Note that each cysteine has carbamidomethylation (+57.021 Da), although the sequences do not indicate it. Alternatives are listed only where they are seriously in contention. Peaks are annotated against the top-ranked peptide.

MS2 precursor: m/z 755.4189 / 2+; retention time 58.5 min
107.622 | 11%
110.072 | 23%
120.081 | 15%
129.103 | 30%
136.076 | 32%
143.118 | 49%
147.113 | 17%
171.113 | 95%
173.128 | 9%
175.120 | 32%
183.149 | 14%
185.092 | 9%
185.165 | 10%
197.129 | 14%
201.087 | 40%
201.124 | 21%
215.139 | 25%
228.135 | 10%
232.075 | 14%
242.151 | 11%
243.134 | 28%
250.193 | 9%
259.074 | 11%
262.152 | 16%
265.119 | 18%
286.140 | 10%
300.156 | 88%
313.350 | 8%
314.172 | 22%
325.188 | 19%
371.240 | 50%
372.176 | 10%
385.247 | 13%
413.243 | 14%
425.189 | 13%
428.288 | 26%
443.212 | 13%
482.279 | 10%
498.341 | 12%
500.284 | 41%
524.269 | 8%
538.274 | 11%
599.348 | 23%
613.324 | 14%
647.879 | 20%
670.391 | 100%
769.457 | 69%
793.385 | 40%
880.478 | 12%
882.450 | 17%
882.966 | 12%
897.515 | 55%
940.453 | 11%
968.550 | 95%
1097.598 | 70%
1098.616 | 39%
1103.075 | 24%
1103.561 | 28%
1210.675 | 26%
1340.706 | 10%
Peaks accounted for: 143.12 a2, 171.11 b2, 175.12 y1, 197.13 internal-PV, 201.09 internal-AE, 215.14 internal-EL-CO, 228.14 internal-QV, 243.13 internal-EL, 300.16 b3, 314.17 internal-AEL, 371.24 y3, 372.18 internal-ELE, 385.25 a4, 413.24 b4, 443.21 internal-AELE, 482.28 y4-H2O, 500.28 y4, 524.27 b5-H2O, 599.35 y5, 613.32 b6, 670.39 y6, 769.46 y7, 880.48 y8-NH3, 897.52 y8, 968.55 y9, 1097.60 y10, 1210.68 y11
Call: VAELEAQVAVEPVR, probability 99%
Formula: C66H112N18O22; Mass error: +2.2 ppm; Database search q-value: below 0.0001; Protein: Homer protein homolog 3 (Homer3, Q99JP6); Residues: 231-244; Organism: Mus musculus; Order not fixed by the main ion series: V1-A2, P12-V13

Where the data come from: The analysed material came from Mus musculus. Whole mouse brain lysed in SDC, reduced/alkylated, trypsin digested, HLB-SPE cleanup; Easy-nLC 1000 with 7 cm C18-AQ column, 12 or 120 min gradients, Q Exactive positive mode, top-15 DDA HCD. Proteins were proteolysed with trypsin. Instrument: Q Exactive; fragmentation: HCD.